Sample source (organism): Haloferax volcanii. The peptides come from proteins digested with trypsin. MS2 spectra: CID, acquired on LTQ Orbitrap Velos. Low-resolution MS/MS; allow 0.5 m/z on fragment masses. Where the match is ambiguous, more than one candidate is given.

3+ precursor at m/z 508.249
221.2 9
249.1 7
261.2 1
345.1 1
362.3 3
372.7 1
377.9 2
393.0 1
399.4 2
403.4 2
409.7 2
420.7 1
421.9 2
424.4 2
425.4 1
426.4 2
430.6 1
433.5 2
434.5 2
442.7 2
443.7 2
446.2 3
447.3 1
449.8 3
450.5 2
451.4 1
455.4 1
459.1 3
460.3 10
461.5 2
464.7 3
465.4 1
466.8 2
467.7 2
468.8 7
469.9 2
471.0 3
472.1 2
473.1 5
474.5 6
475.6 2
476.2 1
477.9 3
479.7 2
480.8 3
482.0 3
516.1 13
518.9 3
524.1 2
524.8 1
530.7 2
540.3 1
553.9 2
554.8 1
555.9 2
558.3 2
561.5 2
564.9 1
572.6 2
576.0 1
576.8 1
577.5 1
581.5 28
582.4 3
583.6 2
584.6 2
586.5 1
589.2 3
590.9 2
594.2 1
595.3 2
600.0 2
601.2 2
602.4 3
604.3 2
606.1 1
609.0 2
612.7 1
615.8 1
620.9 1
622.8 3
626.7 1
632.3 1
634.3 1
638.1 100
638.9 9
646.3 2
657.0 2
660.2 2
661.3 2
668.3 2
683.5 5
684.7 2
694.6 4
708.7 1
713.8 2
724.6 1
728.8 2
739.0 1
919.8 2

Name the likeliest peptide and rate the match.
1) TFIMPTQDERER	secure, 99%

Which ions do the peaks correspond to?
[(460.3, "y(3)"), (589.2, "y(4)"), (516.1, "y(8)^2"), (581.5, "y(9)^2"), (638.1, "y(10)^2"), (249.1, "b(2)"), (362.3, "b(3)"), (221.2, "a(2)"), (461.5, "y(3)+i")]

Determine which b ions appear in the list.
b2 and b3.

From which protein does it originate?
Amidophosphoribosyltransferase (purF, A0A8T5BWW9), residues 338 to 349.